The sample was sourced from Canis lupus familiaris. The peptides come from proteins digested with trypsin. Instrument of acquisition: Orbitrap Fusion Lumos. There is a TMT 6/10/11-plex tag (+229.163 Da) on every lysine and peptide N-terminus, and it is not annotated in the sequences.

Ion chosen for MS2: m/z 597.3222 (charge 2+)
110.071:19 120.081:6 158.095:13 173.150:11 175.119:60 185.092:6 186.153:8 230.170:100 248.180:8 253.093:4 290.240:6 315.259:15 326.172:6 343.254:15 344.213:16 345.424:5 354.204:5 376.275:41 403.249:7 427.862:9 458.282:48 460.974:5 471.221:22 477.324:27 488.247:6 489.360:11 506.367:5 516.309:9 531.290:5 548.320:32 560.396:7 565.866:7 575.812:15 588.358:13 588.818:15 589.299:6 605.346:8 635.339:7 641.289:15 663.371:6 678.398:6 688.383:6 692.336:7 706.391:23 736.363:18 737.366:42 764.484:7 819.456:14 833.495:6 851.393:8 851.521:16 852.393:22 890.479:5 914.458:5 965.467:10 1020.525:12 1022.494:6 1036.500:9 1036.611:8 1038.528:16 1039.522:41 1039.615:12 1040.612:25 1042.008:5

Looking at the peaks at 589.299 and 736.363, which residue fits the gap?
Subtraction gives 147.064, which matches the residue mass of phenylalanine (F) (147.068).

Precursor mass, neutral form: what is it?
Computed: 1192.630 Da. Method: (m/z − 1.00728) × 2.

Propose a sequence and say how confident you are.
IDFTPSER
Confidence in the match: secure, 99%
Could also be: none

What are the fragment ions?
120.081: Imm-F, 158.095: y1-17, 175.119: y1, 230.170: intact tag, 315.259: a1, 343.254: b1, 458.282: b2, 471.221: y4-17, 488.247: y4, 588.818: prec-17(2+), 589.299: y5, 605.346: b3, 678.398: a4, 688.383: b4-18, 706.391: b4, 736.363: y6, 851.393: y7, 890.479: b6